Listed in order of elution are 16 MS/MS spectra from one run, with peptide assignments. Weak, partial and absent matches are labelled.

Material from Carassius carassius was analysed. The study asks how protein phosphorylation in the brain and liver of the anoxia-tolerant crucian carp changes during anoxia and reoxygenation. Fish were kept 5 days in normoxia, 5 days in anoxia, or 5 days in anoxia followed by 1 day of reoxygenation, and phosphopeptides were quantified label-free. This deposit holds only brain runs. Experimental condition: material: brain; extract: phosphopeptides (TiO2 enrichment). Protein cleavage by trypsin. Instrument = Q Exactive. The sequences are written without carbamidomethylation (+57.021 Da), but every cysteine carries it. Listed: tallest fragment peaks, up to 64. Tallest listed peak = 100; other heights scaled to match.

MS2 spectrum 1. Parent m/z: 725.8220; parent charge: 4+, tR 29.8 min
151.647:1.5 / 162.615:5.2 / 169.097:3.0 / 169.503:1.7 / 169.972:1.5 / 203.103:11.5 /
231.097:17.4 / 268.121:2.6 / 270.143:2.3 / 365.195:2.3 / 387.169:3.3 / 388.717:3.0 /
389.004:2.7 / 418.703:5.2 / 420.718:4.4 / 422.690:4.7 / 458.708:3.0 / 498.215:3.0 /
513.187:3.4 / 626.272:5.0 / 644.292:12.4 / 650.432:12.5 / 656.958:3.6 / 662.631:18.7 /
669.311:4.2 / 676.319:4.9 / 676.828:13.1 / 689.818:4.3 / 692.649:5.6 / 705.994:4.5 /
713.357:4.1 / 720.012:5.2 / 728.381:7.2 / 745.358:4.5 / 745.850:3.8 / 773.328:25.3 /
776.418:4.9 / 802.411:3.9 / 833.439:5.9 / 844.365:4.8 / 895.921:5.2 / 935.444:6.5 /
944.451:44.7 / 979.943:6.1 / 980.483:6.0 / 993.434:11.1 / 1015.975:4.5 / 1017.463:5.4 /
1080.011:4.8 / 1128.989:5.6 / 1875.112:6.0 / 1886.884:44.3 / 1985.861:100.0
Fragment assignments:
  776.418 y7
  388.717 y7^2
  833.439 y8 +G
  1985.861 y19
  993.434 y19^2
  662.631 y19^3
  1128.989 y22^2 +EAA
  231.097 b2 +TE
  644.292 b7
  773.328 b8 +E
  844.365 b9 +A
  745.358 y15-H3PO4^2
  895.921 y18-H3PO4^2
  944.451 y19-H3PO4^2
  1080.011 y22-H3PO4^2
  513.187 b6-H2O
  626.272 b7-H2O
  203.103 a2
  169.097 internal AP
  270.143 internal PAT
Call: TEAGDGIEAAPATEGDATKS[+79.9663]DGEAAKETK
Confidence: 0.45
Alternatives: TEAGDGIEAAPATEGDAT[+79.9663]KSDGEAAKETK (0.40)
The fragments leave the site open.
Neutral mass: 2899.259 Da

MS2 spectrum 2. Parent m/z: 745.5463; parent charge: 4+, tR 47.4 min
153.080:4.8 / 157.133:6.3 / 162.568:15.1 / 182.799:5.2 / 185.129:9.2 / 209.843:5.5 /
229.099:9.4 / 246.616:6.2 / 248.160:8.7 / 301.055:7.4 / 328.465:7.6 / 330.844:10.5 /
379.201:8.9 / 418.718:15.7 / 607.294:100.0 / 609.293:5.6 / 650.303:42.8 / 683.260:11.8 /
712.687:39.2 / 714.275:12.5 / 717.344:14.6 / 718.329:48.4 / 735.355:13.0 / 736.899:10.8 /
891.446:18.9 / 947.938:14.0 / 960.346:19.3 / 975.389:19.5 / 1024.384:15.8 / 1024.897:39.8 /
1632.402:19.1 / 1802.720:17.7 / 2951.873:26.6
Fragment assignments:
  248.160 y2 +TK
  379.201 y3 +M
  607.294 y5 +PM
  735.355 y6 +Q
  891.446 y8 +GV
  185.129 b2 +LA
  246.616 y4-H2O^2
  717.344 y6-H2O
  718.329 y6-NH3
  1024.384 b19-H3PO4^2
  157.133 a2
  229.099 internal PM
Call: LAEDKYTGDS[+79.9663]DHHS[+79.9663]DGEAGVQPMMTK
Confidence: 0.25
Alternatives: LAEDKYT[+79.9663]GDSDHHS[+79.9663]DGEAGVQPMMTK (0.15); LAEDKYT[+79.9663]GDS[+79.9663]DHHSDGEAGVQPMMTK (0.15); LAEDKY[+79.9663]TGDSDHHS[+79.9663]DGEAGVQPMMTK (0.10)
The fragments leave the site open.
Neutral mass: 2978.156 Da

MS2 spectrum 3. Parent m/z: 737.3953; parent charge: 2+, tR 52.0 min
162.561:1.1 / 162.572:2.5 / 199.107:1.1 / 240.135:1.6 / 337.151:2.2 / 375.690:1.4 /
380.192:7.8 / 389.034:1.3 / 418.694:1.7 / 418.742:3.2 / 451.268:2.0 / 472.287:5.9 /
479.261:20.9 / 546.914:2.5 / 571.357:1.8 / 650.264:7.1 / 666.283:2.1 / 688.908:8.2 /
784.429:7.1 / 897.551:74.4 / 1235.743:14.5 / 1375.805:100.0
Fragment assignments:
  472.287 y4
  571.357 y5 +V
  897.551 y8 +PTK
  1235.743 y12
  380.192 b5-H3PO4
  479.261 b6-H3PO4
  199.107 internal PT
  240.135 internal PAA
Call: AS[+79.9663]PAAVPTKVPLSR
Confidence: 0.90
Modified residues: phosphorylation on S2
Precursor error: +0.6 ppm
Source protein: Kinectin-like isoform X1 (LOC113117091, A0A6P6R7Z4)
Position in protein: 136-149
Neutral mass: 1472.776 Da

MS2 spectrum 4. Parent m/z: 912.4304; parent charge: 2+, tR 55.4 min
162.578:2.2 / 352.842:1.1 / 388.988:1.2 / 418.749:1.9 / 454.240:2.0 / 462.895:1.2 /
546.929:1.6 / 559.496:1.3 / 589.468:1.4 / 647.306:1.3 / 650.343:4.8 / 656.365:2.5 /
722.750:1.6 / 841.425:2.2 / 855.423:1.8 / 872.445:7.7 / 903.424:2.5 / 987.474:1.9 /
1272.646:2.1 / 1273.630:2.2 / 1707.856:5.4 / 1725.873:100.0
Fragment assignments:
  656.365 y6
  872.445 y8 +SE
  987.474 y9 +D
  1272.646 y12 +TAL
  855.423 y8-NH3
  454.240 b4-H3PO4
  903.424 parent-H2O^2
Call: RLS[+79.9663]DTALDSEPSTPVR
Confidence: 0.90
Modified residues: phosphorylation on S3
Precursor error: +0.0 ppm
Neutral mass: 1822.846 Da

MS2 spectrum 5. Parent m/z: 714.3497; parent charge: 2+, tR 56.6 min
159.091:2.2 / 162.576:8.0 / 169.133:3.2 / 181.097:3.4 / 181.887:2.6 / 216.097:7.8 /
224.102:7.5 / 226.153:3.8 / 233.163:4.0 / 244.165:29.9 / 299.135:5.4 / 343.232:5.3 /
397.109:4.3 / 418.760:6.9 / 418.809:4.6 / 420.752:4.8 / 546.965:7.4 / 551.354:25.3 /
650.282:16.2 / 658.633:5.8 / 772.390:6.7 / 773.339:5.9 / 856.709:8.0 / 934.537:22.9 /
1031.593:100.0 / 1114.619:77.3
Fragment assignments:
  244.165 y2 +PK
  551.354 y5 +PPI
  934.537 y10
  1031.593 y11 +P
  216.097 b2 +SQ
  397.109 b3 +T[+79.9663]
  226.153 y2-H2O
  1114.619 y12-H3PO4
  299.135 b3-H3PO4
Call: SQT[+79.9663]PPGGATPPIPK
Confidence: 0.90
Modified residues: phosphorylation on T3
Precursor error: -0.6 ppm
Source protein: Mediator of RNA polymerase II transcription subunit 1 (med1, A0A6P6MNU7)
Position in protein: 1185-1198
Neutral mass: 1426.685 Da

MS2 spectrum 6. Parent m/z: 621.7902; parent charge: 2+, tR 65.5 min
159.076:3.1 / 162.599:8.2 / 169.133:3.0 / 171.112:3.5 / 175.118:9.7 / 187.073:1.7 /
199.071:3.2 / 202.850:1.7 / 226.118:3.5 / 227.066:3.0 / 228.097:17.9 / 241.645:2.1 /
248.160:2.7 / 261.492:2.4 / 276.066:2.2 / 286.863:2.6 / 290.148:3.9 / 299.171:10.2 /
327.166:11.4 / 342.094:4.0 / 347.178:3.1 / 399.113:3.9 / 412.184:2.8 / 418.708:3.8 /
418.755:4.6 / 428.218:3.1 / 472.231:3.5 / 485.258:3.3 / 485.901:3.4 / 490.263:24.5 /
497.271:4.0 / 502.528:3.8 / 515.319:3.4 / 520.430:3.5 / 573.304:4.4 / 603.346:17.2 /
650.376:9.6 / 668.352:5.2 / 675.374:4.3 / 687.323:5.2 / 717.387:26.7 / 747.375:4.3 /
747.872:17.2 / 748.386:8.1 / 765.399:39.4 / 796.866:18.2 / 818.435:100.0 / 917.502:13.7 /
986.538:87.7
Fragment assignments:
  175.118 y1 +R
  290.148 y2 +D
  490.263 y4 +SL
  603.346 y5 +L
  717.387 y6 +N
  818.435 y7 +T
  917.502 y8 +V
  159.076 b2 +SA
  228.097 b3-H3PO4
  327.166 b4-H3PO4
  428.218 b5-H3PO4
Call: SAS[+79.9663]VTNLSLDR
Confidence: 0.98
Modified residues: phosphorylation on S3
Precursor error: +0.4 ppm
Neutral mass: 1241.566 Da

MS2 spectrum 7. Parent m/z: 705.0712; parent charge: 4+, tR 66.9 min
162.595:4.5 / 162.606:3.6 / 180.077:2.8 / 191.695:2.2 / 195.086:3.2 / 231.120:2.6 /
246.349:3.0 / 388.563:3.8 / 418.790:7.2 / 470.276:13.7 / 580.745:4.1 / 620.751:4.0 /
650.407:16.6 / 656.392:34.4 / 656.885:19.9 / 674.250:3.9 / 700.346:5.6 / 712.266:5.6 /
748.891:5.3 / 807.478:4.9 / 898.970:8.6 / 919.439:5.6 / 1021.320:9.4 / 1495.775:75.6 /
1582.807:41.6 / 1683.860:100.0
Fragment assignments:
  470.276 y8^2
  1495.775 y13
  1582.807 y14 +S
  1683.860 y15 +T
  898.970 y16^2 +I
  195.086 b2 +GH
  1021.320 b9
Call: GHAS[+79.9663]ESNEEITSPACLDGLNRPVQR
Confidence: 0.50
Alternatives: GHASES[+79.9663]NEEITSPACLDGLNRPVQR (0.40)
The fragments leave the site open.
Source protein: Phospholipid phosphatase-related protein type 3 (plppr3, A0A6P6QAI1)
Position in protein: 317-341
Neutral mass: 2816.256 Da

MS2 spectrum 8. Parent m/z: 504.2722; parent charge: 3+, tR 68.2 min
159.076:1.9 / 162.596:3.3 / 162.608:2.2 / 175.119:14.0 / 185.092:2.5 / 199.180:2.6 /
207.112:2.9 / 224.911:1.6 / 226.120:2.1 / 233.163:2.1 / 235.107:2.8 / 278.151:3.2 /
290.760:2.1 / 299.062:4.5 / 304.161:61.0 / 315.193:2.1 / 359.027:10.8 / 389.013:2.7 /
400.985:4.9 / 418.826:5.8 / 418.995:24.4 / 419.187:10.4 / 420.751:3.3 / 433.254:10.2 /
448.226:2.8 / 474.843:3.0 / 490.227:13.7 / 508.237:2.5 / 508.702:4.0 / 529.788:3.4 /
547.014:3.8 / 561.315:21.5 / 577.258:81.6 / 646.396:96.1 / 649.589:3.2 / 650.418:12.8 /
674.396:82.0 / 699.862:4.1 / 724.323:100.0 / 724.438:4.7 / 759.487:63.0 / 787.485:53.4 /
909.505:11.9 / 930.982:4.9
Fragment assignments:
  175.119 y1 +R
  304.161 y2 +E
  419.187 y3 +D
  490.227 y4 +A
  577.258 y5 +S
  724.323 y6 +F
  433.254 b3 +LYR
  561.315 b4 +Q
  674.396 b5 +I
  787.485 b6 +L
  759.487 a6
  159.076 internal SA
  207.112 internal FS-CO
  235.107 internal FS
Call: LYRQILFSADER
Confidence: 0.99
Modified residues: none
Precursor error: +0.5 ppm
Source protein: Fructose-bisphosphate aldolase (LOC113070062, A0A6P6MRH0)
Position in protein: 58-69
Neutral mass: 1509.795 Da

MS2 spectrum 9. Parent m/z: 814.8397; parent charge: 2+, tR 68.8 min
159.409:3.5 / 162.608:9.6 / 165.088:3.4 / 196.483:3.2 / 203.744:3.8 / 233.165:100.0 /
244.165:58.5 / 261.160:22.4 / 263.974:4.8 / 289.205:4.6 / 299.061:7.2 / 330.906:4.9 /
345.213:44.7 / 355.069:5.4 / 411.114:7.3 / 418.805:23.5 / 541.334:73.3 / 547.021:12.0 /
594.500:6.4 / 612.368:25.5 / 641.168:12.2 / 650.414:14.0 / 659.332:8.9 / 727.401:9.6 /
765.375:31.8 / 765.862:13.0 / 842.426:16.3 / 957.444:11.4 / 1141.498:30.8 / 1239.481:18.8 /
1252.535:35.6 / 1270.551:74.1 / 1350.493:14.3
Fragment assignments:
  244.165 y2 +PK
  345.213 y3 +T
  541.334 y5 +PV
  612.368 y6 +A
  727.401 y7 +D
  842.426 y8 +D
  957.444 y9 +D
  1239.481 y11 +S[+79.9663]D
  261.160 b2 +FI
  1141.498 y11-H3PO4
  1270.551 y12-H3PO4
  233.165 a2
Call: FIES[+79.9663]DDDDAPVTPK
Confidence: 0.99
Modified residues: phosphorylation on S4
Precursor error: -0.4 ppm
Source protein: M-phase phosphoprotein 8 isoform X1 (LOC113053385, A0A6P6KPC6)
Position in protein: 174-187
Neutral mass: 1627.665 Da

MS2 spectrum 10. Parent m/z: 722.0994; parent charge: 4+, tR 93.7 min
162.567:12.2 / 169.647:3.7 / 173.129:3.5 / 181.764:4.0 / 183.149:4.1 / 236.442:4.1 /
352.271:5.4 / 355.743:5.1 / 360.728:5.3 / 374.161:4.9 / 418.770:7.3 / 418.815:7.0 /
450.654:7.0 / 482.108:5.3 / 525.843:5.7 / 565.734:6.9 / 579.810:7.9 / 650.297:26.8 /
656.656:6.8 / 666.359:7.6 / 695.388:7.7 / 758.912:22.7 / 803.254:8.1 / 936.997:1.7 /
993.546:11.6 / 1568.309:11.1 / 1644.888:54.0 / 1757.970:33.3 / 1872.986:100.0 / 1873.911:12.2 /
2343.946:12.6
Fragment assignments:
  666.359 y5
  758.912 y12^2
  1644.888 y13 +Q
  1757.970 y14 +L
  1872.986 y15 +D
  936.997 y15^2
  993.546 y16^2 +L
  803.254 b7
  450.654 b8^2 +P
Call: SPCHS[+79.9663]PGPLDLQLRPQVEQSQLYR
Confidence: 0.45
Alternatives: S[+79.9663]PCHSPGPLDLQLRPQVEQSQLYR (0.40)
The fragments leave the site open.
Source protein: Zinc finger and BTB domain-containing protein 38-like (LOC113056091, A0A6P6L4C3)
Position in protein: 1359-1382
Neutral mass: 2884.368 Da

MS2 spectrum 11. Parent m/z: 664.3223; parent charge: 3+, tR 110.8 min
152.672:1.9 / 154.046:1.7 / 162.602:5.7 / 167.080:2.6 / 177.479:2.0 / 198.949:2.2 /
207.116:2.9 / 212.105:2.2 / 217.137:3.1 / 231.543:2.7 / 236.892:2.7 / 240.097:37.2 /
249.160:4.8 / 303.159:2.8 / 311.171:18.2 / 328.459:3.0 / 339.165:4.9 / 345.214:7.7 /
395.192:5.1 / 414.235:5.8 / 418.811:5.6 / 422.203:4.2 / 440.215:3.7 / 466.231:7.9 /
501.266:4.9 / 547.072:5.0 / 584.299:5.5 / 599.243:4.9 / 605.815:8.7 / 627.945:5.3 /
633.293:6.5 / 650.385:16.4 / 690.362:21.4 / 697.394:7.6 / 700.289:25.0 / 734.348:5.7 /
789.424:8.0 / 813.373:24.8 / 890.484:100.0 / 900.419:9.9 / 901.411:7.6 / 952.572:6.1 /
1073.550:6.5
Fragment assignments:
  345.214 y3 +PTK
  599.243 y5 +SS[+79.9663]
  700.289 y6 +T
  813.373 y7 +I
  633.293 b5
  734.348 b6 +T
  414.235 y4-H3PO4
  501.266 y5-H3PO4
  900.419 b8-H2O
  901.411 b8-NH3
  249.160 a2
Call: YLNNQTPSFIITSS[+79.9663]PTK
Confidence: 0.85
Modified residues: phosphorylation on S14
Precursor error: +0.1 ppm
Source protein: Palmdelphin isoform X1 (palmdb, A0A6P6JF50)
Position in protein: 663-679
Neutral mass: 1989.945 Da

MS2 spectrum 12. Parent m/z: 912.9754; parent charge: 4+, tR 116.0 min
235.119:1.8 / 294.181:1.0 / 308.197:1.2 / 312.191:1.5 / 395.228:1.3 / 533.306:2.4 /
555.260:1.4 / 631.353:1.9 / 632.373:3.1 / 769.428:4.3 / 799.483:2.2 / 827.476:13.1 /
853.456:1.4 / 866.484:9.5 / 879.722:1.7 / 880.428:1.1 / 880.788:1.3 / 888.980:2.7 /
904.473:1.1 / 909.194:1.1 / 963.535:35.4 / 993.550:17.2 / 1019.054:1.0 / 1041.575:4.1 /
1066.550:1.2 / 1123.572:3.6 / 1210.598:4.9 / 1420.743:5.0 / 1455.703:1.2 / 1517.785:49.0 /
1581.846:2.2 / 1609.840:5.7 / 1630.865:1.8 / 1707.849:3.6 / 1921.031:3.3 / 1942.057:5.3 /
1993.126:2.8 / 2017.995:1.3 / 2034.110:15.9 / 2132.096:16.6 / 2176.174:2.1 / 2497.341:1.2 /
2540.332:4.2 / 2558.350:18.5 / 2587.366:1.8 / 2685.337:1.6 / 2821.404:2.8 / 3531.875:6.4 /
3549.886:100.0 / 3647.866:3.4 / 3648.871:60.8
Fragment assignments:
  533.306 y5
  632.373 y6 +V
  769.428 y7 +H
  866.484 y8 +P
  963.535 y9 +P
  1123.572 y10 +C
  1210.598 y11 +S
  1420.743 y13 +PL
  1517.785 y14 +P
  1630.865 y15 +I
  1942.057 y18 +PTL
  2176.174 y20 +PH
  2558.350 y24
  853.456 y24^3
  631.353 b5
  827.476 b7 +PV
  2132.096 b19
  1066.550 b19^2
  2540.332 y24-H2O
  993.550 b9-H3PO4
  1455.703 b13-H2O
  1609.840 b15-H3PO4
  904.473 b17-H3PO4^2
  1921.031 b18-H3PO4
  2034.110 b19-H3PO4
  1581.846 b30-H3PO4^2
  799.483 a7
  3648.871 parent
  235.119 internal PH
  294.181 internal PVP
  308.197 internal IPP
  312.191 internal PLT
  395.228 internal TPVP
  555.260 internal PPLSC
Call: RYPLTPVPS[+79.9663]PPSTPHPTLIPPLSCPPHVGSLTR
Confidence: 0.95
Modified residues: phosphorylation on S9
Precursor error: +1.0 ppm
Source protein: Hepatocyte cell adhesion molecule-like isoform X1 (LOC113058431, A0A6P6LBX3)
Position in protein: 356-388
Neutral mass: 3647.872 Da

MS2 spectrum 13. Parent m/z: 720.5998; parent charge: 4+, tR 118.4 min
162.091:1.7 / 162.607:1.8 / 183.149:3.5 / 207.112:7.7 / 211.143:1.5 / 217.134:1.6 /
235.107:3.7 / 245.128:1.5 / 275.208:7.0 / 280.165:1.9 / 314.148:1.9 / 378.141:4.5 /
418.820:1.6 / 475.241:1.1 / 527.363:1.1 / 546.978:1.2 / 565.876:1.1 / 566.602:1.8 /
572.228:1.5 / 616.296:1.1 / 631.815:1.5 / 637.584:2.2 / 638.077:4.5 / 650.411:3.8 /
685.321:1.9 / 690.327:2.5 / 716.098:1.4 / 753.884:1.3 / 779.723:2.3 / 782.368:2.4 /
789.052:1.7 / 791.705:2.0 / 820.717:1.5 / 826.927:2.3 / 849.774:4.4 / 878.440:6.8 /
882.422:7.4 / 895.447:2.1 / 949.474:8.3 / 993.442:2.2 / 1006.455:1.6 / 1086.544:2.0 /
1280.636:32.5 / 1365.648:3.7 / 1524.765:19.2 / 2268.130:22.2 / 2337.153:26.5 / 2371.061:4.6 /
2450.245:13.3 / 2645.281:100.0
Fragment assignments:
  275.208 y2 +KK
  878.440 y8
  949.474 y9 +A
  475.241 y9^2
  1086.544 y10 +H
  1280.636 y12 +PP
  1524.765 y14 +PF
  826.927 y15^2 +K
  2268.130 y20
  2645.281 y23 +PLS[+79.9663]
  882.422 y23^3
  235.107 b2 +FS
  631.815 y12-H2O^2
  753.884 y14-H2O^2
  2337.153 y21-H3PO4
  2450.245 y22-H3PO4
  314.148 b3-H2O
  207.112 a2
  716.098 parent-H2O^4
  183.149 internal PL-CO
  211.143 internal PL
  217.134 internal PF-CO
  245.128 internal PF
  378.141 internal PLS[+79.9663]
  616.296 internal PFEEI
Call: FSPLS[+79.9663]PFEEIKPFPPHAGTCIGDKK
Confidence: 0.85
Alternatives: FS[+79.9663]PLSPFEEIKPFPPHAGTCIGDKK (0.05)
The fragments leave the site open.
Modified residues: phosphorylation on S5
Precursor error: -2.2 ppm
Source protein: LOW QUALITY PROTEIN: microtubule-associated protein 1A-like (LOC113106275, A0A6P6PRR7)
Position in protein: 1932-1956
Neutral mass: 2878.370 Da

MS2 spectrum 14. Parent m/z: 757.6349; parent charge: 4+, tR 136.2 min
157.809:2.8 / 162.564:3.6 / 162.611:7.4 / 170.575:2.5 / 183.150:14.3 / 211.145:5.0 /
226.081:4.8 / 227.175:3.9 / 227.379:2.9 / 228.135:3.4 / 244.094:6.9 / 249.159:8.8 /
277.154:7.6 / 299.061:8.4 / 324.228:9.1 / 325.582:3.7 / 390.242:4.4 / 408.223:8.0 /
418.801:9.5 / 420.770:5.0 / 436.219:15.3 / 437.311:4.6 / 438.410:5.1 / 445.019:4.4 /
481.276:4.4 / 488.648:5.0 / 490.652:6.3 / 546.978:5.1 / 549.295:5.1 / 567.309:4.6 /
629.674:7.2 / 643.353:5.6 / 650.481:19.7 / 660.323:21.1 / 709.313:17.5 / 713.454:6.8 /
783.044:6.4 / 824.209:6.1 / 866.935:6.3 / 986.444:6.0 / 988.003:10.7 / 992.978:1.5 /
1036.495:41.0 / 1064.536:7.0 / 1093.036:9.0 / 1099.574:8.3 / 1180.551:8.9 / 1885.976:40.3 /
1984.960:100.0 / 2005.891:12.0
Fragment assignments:
  1180.551 y10
  1984.960 y18
  992.978 y18^2
  1036.495 y19^2 +S
  1093.036 y20^2 +L
  244.094 b2 +EN
  567.309 b5 +PII
  481.276 y5-H3PO4
  226.081 b2-H2O
  436.219 b4-H2O
  549.295 b5-H2O
  324.228 internal PII
  437.311 internal PIIL
  713.454 internal PIILYL
Call: ENPIILYLSPTVEGIHAPNKFDAPS[+79.9663]PK
Confidence: 0.90
Modified residues: phosphorylation on S25
Precursor error: -1.6 ppm
Source protein: Matrin-3-like (LOC113094233, A0A6P6P433)
Position in protein: 293-319
Neutral mass: 3026.510 Da

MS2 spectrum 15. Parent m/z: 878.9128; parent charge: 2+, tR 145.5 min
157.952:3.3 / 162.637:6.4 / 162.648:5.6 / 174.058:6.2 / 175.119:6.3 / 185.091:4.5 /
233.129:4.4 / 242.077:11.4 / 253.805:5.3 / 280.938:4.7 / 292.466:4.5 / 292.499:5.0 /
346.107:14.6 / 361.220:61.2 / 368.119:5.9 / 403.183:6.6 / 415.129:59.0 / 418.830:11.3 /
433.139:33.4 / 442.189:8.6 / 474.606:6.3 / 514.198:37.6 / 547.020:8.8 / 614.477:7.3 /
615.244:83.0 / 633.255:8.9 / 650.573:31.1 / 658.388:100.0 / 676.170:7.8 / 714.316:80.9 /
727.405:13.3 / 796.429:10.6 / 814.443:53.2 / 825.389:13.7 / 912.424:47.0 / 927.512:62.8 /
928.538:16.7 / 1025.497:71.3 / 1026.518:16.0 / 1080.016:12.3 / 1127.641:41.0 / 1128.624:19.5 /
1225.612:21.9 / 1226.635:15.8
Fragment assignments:
  175.119 y1 +R
  361.220 y3 +SV
  658.388 y6 +PTV
  825.389 y7 +S[+79.9663]
  912.424 y8 +S
  1025.497 y9 +L
  1225.612 y11 +TV
  174.058 b1 +[+42.0106]-M
  346.107 b3 +DG
  433.139 b4 +S
  633.255 b6 +VT
  727.405 y7-H3PO4
  814.443 y8-H3PO4
  927.512 y9-H3PO4
  1127.641 y11-H3PO4
  415.129 b4-H2O
  514.198 b5-H2O
  615.244 b6-H2O
  714.316 b7-H2O
  368.119 internal LSS[+79.9663]
Call: [+42.0106]-MDGSVTVLSS[+79.9663]PTVSVR
Confidence: 0.99
Modified residues: acetylation on the N-terminus and phosphorylation on S10
Precursor error: -0.2 ppm
Source protein: Tubulin-folding cofactor B isoform X1 (tbcb, A0A6P6LQF4)
Position in protein: 1-16
Neutral mass: 1755.811 Da

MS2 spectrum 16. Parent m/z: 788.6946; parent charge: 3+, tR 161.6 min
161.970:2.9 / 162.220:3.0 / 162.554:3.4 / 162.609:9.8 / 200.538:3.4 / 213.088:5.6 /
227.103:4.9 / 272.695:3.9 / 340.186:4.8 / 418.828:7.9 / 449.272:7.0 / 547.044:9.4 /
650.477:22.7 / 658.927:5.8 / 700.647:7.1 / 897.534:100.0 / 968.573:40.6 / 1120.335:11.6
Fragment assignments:
  897.534 y8
  449.272 y8^2
  968.573 y9 +A
  1120.335 b9
  213.088 internal PD
  227.103 internal PE
  340.186 internal PEI
Call: TCTFCGT[+79.9663]PDYIAPEILLGQK
Confidence: 0.40
Alternatives: T[+79.9663]CTFCGTPDYIAPEILLGQK (0.10); TCT[+79.9663]FCGTPDYIAPEILLGQK (0.05)
The fragments leave the site open.
Neutral mass: 2363.062 Da